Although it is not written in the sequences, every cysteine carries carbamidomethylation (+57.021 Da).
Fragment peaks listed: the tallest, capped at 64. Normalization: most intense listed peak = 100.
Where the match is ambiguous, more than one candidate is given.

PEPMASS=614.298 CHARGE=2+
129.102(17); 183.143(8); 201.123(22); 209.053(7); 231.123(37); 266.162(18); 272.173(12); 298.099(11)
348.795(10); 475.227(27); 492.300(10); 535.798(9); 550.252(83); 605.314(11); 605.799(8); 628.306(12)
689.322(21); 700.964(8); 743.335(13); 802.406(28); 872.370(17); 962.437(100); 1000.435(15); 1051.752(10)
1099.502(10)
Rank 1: KHCIVDNGER, 0.99
Modified residues: only the fixed ones | Monoisotopic mass: 1226.5826 Da | Matched intensity: 57% | Bonds covered: 5 of 9 | From protein: Low-density lipoprotein receptor-related protein 2 (LRP2, P98164) | Residues: 2690-2699 | Order not shown by the fragments: V5-D6, N7-R10
Peak identities: {"962.437": "y(8)", "550.252": "y(9)^2", "802.406": "y(7)", "475.227": "y(4)", "689.322": "y(6)", "266.162": "b(2)", "298.099": "HC internal", "1099.502": "y(9)"}

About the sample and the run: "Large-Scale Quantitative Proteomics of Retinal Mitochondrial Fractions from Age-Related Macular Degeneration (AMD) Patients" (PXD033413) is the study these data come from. The origin of the sample is Homo sapiens. Conditions of this sample: material: retinal pigment epithelium, organelle-enriched fraction; clinical group: no AMD (Minnesota Grading System stage 1). Enzyme: trypsin. The instrument used was Orbitrap Fusion Lumos.